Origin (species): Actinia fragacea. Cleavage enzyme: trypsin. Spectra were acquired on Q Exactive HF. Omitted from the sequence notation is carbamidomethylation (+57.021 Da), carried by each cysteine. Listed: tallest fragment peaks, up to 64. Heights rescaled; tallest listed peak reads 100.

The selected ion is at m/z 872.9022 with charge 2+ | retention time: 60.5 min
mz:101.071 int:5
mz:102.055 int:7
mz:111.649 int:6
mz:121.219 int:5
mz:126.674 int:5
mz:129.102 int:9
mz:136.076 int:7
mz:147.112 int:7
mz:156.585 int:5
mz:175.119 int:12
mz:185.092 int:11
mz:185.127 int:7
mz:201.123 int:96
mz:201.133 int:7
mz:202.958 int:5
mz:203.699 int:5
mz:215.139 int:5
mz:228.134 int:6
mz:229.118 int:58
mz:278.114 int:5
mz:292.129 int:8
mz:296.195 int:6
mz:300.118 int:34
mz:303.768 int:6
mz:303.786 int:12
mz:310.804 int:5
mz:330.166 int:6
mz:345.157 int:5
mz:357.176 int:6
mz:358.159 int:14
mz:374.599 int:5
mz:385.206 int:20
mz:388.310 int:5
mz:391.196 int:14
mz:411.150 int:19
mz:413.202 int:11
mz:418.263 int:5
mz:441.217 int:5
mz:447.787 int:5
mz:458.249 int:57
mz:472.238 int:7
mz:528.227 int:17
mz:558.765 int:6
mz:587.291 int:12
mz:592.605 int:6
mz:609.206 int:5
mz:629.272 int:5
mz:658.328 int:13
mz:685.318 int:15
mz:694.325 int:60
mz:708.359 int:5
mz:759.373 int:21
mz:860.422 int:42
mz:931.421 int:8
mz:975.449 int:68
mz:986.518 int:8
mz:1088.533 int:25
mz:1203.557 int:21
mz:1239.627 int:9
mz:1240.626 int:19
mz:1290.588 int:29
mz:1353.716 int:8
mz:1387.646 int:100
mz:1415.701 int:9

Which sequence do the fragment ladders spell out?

The precursor ion at m/z 872.9022 carries charge 2+, so its neutral mass is 1743.790 Da.

Starting from water plus a proton (19.018), the y series reads from the C-terminus:
y1 175.119: +156.101 = R
y3 458.249: +283.130 = a gap that may be P + W (this step gives no order)
y4 587.291: +129.042 = E
y5 658.328: +71.037 = A
y6 759.373: +101.045 = T
y7 860.422: +101.049 = T
y8 975.449: +115.027 = D
y9 1088.533: +113.084 = L/I
y10 1203.557: +115.024 = D
y11 1290.588: +87.031 = S
y12 1387.646: +97.058 = P
Beyond the last y ion, up to the whole peptide (MH+): 357.15 = an open gap

b ladder (N-terminus first), start = proton (1.007):
b2 229.118: +228.111 = a gap that may be D + L/I, or E + V, or M + P (this step gives no order)
b3 358.159: +129.041 = E

That gives {228.111}EPSDLDTTAE{283.130}R; these steps do not settle the rest. L = Leu or Ile.

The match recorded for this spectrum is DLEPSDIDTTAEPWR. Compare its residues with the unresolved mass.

228.111: DL, 228.111 by calculation
283.130: PW, 283.132 by calculation
Its calculated mass is 1743.795 Da, and the precursor gives 1743.790.

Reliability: 0.99
Marked peaks:
| m/z | ion |
|---|---|
| 175.119 | y1 |
| 458.249 | y3 |
| 587.291 | y4 |
| 658.328 | y5 |
| 759.373 | y6 |
| 860.422 | y7 |
| 975.449 | y8 |
| 1088.533 | y9 |
| 1203.557 | y10 |
| 1290.588 | y11 |
| 1387.646 | y12 |
| 694.325 | y12++ |
| 229.118 | b2 |
| 358.159 | b3 |
| 685.318 | y12-H2O++ |
| 201.123 | a2 |
| 330.166 | a3 |
| 185.092 | int(PS) |
| 300.118 | int(PSD) |
| 413.202 | int(PSDI) |
| 528.227 | int(PSDID) |
| 629.272 | int(PSDIDT) |
| 102.055 | imm E |